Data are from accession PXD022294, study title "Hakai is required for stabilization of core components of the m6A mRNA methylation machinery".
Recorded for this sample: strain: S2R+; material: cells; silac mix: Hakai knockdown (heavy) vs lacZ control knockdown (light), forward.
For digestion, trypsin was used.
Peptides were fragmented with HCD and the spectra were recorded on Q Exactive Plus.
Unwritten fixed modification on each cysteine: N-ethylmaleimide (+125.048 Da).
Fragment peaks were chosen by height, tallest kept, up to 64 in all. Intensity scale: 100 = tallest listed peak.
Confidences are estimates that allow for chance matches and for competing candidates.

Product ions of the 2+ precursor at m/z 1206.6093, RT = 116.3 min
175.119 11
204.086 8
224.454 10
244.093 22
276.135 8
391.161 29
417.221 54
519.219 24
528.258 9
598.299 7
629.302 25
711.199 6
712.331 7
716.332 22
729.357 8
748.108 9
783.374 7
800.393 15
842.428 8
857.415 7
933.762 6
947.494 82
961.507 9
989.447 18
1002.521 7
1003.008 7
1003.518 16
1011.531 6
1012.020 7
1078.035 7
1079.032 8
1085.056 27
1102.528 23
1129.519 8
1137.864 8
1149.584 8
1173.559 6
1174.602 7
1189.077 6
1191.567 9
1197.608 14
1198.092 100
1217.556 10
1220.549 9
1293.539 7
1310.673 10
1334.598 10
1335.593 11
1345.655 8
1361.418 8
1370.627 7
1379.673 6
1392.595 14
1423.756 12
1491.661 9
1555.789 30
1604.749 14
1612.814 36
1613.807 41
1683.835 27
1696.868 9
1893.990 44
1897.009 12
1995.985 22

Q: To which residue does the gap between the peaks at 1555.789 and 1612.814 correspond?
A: The residue matching the gap of 57.025 is glycine (G), residue mass 57.021.

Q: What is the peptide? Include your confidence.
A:
  NEFQPIAGPIKDISWSPDNQR (confidence 99%)

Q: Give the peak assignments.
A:
mz,ion
175.12,y1
244.09,b2
276.14,int. FQ
391.16,b3
417.22,y3
519.22,b4
629.30,y5
712.33,b6-17
716.33,y6
729.36,b6
783.37,b7-17
800.39,b7
842.43,y15^2
857.42,b8
947.49,y17^2
989.45,y8
1002.52,y18-18^2
1003.01,y18-17^2
1003.52,y18-17^2+i
1011.53,y18^2
1085.06,y19^2
1102.53,y9
1149.58,y20^2
1197.61,precursor-18^2
1198.09,precursor-17^2
1217.56,y10
1310.67,b12
1345.66,y11
1423.76,b13
1555.79,y13
1612.81,y14
1613.81,y14+i
1683.84,y15
1696.87,b15
1893.99,y17
1995.99,b18

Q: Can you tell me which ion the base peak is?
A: Ion: precursor-17^2. m/z: 1198.092. Corresponds to the whole peptide after loss of ammonia.

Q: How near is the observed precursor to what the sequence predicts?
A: The error is +7.1 ppm relative to the theoretical m/z of 1206.6008.

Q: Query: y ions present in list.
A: y1, y3, y5, y6, y8, y9, y10, y11, y13, y14, y15, y17, y18, y19 and y20.